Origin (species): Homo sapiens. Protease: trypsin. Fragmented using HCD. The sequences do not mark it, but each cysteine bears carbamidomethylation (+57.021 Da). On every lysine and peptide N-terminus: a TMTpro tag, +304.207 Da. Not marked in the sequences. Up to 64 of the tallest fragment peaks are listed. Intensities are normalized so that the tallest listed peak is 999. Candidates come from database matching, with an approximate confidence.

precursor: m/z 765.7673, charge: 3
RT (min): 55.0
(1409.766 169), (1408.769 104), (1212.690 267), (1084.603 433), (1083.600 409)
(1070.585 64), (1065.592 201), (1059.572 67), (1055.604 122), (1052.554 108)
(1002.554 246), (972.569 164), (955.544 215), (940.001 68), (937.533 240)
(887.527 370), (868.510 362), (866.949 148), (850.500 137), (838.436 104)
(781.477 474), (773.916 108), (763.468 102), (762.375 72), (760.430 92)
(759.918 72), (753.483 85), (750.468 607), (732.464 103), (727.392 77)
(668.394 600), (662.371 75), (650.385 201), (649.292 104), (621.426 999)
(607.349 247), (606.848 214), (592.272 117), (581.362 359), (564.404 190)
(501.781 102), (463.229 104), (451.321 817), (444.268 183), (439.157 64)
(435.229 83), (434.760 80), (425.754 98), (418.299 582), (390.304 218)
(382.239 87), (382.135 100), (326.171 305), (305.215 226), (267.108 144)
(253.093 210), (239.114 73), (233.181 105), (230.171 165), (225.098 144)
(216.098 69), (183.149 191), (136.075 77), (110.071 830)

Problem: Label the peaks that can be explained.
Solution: 451.32: y1 +K, 564.40: y2 +I, 621.43: y3 +G, 750.47: y4 +E, 887.53: y5 +H, 444.27: y5++, 1002.55: y6 +D, 501.78: y6++, 1212.69: y8 +PI, 606.85: y8++, 418.30: b1 +I, 581.36: b2 +Y, 668.39: b3 +S, 781.48: b4 +L, 868.51: b5 +S, 955.54: b6 +S, 1083.60: b7 +Q, 1408.77: b10 +PID, 732.46: y4-H2O, 662.37: y9-NH3++, 1409.77: y10-H2O, 650.39: b3-H2O, 763.47: b4-H2O, 850.50: b5-H2O, 937.53: b6-H2O, 1065.59: b7-H2O, 390.30: a1, 753.48: a4, 1055.60: a7, 216.10: internal-SQ, 225.10: internal-DH-CO, 239.11: internal-HE-CO, 253.09: internal-DH, 267.11: internal-HE, 326.17: internal-PID, 382.14: internal-DHE, 439.16: internal-DHEG, 463.23: internal-PIDH, 592.27: internal-PIDHE, 649.29: internal-PIDHEG, 110.07: H immonium, 136.08: Y immonium, 305.22: whole tag, 607.35: y8++ 13C, 1084.60: b7 13C

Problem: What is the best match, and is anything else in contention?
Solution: IYSLSSQPIDHEGIK [secure, 99%]

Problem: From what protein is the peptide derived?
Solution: Phosphofurin acidic cluster sorting protein 1 (PACS1, Q6VY07), residues 250 to 264.